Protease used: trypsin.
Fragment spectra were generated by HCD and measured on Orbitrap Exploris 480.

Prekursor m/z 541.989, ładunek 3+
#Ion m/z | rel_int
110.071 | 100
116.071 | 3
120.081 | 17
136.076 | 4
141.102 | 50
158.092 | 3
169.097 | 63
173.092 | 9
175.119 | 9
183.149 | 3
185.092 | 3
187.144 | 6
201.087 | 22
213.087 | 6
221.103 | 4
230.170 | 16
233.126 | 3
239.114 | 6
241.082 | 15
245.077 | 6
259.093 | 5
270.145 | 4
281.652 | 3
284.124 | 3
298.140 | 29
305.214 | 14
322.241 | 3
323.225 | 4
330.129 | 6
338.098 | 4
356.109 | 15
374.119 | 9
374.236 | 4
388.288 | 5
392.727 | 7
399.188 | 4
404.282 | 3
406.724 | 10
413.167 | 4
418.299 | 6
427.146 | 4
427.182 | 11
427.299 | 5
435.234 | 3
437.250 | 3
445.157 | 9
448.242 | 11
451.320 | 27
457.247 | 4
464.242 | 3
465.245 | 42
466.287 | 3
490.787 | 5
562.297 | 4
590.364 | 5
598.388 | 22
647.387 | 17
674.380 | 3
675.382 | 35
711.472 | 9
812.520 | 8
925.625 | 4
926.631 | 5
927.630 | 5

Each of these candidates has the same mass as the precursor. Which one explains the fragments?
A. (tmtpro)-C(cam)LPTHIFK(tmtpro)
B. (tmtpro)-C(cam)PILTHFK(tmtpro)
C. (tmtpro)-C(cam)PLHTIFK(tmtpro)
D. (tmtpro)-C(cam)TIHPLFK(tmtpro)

Choice C, (tmtpro)-C(cam)PLHTIFK(tmtpro). Count the b and y ions that match: 6 for A, 5 for B, 9 for C and 5 for D.

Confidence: 99%
Peak annotations:
110.071 imm(H)
120.081 imm(F)
221.103 int HT-18
239.114 int HT
305.214 whole tag
406.724 b4^2+
437.250 a1
448.242 b5-18^2+
451.320 y1
457.247 b5^2+
465.245 b1
466.287 y5-18^2+
562.297 b2
598.388 y2
647.387 a3
675.382 b3
711.472 y3
812.520 y4